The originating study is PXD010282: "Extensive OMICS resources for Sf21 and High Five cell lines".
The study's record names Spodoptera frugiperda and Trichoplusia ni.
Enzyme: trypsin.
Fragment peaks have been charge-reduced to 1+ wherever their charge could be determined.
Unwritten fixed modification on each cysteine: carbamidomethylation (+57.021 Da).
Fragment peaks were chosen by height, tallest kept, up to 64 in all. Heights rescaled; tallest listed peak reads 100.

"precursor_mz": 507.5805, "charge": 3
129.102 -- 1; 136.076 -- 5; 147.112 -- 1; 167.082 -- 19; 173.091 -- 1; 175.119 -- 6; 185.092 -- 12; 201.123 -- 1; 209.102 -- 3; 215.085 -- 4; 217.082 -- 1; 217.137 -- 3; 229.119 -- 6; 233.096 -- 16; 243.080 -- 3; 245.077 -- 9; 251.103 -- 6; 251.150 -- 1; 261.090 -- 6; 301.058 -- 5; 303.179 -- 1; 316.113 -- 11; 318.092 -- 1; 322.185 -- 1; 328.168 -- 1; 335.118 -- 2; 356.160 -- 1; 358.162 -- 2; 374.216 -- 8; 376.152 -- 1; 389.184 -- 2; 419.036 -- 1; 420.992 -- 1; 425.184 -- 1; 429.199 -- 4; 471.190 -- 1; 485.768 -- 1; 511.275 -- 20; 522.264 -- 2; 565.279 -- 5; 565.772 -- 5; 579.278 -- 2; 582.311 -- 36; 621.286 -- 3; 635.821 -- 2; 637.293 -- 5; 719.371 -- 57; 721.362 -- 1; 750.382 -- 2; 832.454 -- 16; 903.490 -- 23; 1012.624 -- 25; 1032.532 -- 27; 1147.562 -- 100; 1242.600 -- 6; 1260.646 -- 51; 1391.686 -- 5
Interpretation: EMIDEALHAHAQR (prob. 0.99)
Modifications: none | Molecular formula: C63H101N21O21S | Mass error: -0.3 ppm | Bonds covered: 12 of 12 | Protein match: Enhancer of mRNA-decapping protein 4 isoform X1 (LOC113501101, A0A7E5WB31) | Position in protein: 961-973 | Stretches of unproven order: none
Ions assigned: y1 175.119, y2 303.179, y3 374.216, y4 511.275, y5 582.311, y6 719.371, y7 832.454, y8 903.490, y9 1032.532, y10 1147.562, y11 1260.646, y12 1391.686, b2 261.090, y5-NH3 565.279, y10-NH3²⁺ 565.772, b2-H2O 243.080, b3-H2O 356.160, b4-H2O 471.190, a2 233.096, ID-CO internal 201.123, HA internal 209.102, DE-CO internal 217.082, ID internal 229.119, DE internal 245.077, LH internal 251.150, DEA internal 316.113, IDE internal 358.162, IDEA internal 429.199